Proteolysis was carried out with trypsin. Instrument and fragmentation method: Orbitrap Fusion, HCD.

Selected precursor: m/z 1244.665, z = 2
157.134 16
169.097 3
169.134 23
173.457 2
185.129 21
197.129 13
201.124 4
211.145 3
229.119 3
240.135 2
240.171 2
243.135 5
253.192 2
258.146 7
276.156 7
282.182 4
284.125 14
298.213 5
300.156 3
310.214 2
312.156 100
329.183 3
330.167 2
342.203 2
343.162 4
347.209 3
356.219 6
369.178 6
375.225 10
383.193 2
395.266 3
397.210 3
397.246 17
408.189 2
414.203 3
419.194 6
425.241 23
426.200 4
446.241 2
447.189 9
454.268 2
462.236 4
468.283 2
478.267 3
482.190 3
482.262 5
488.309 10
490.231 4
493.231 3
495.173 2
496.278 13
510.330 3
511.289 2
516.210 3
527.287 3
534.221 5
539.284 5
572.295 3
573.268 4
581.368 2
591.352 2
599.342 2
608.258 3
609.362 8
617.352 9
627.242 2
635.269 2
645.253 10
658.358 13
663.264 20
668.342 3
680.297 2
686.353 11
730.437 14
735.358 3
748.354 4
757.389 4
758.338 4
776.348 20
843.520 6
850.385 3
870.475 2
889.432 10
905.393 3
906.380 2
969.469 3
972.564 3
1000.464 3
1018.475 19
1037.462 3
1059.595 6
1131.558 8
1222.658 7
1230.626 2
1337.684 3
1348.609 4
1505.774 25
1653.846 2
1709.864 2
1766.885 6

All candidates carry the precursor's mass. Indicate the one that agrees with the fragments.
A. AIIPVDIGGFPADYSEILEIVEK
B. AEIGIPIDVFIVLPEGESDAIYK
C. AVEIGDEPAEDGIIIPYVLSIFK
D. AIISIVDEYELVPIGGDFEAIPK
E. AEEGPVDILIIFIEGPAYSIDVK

(A)
Series b and y, matched ions: 17 for A, 0 for B, 1 for C, 3 for D and 0 for E.

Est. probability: 99%
Annotated peaks: 276.156 y2, 375.225 y3, 488.309 y4, 617.352 y5, 730.437 y6, 843.520 y7, 972.564 y8, 1059.595 y9, 1222.658 y10, 1337.684 y11, 1505.774 y13, 1709.864 y15, 1766.885 y16, 185.129 b2, 298.213 b3, 395.266 b4, 609.362 b6, 258.146 y2-H2O, 599.342 y5-H2O, 591.352 b6-H2O, 157.134 a2, 581.368 a6, 284.125 internal PAD, 310.214 internal IPV, 312.156 internal PVD, 330.167 internal SEI, 342.203 internal EIV, 343.162 internal DIGG, 356.219 internal EIL, 425.241 internal IPVD, 447.189 internal PADY, 482.262 internal PVDIG, 493.231 internal YSEI, 495.173 internal DYSE, 534.221 internal PADYS, 539.284 internal PVDIGG, 663.264 internal PADYSE